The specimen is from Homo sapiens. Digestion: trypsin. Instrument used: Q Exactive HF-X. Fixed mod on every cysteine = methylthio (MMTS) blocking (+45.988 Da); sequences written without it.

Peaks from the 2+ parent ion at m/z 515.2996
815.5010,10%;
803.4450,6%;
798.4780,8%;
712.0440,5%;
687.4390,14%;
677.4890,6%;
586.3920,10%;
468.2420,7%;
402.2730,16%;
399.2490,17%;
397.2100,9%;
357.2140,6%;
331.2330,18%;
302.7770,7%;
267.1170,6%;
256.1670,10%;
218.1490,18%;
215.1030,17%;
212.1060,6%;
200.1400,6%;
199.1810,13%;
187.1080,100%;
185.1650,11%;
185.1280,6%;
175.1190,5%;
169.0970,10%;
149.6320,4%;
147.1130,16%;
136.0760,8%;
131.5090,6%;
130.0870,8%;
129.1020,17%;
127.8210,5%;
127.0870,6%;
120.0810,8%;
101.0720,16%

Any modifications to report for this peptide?
No modification to report.

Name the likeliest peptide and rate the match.
DVQTALALAK
ID confidence: secure

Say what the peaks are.
immonium Q 101.0720; y1-H2O 129.1020; y1-NH3 130.0870; y1 147.1130; int AL 185.1280; a2 187.1080; y2-H2O 200.1400; b2 215.1030; y2 218.1490; int ALA 256.1670; y3 331.2330; int TALA 357.2140; y8-H2O²⁺ 399.2490; y4 402.2730; y6 586.3920; y7 687.4390; y8-NH3 798.4780; y8 815.5010

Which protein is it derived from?
3-hydroxyacyl-CoA dehydrogenase type-2 (HSD17B10, Q99714), residues 70 to 79.

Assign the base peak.
m/z 187.1080 is labelled a2, which refers to the first 2 residues (DV), charge 1+, minus CO.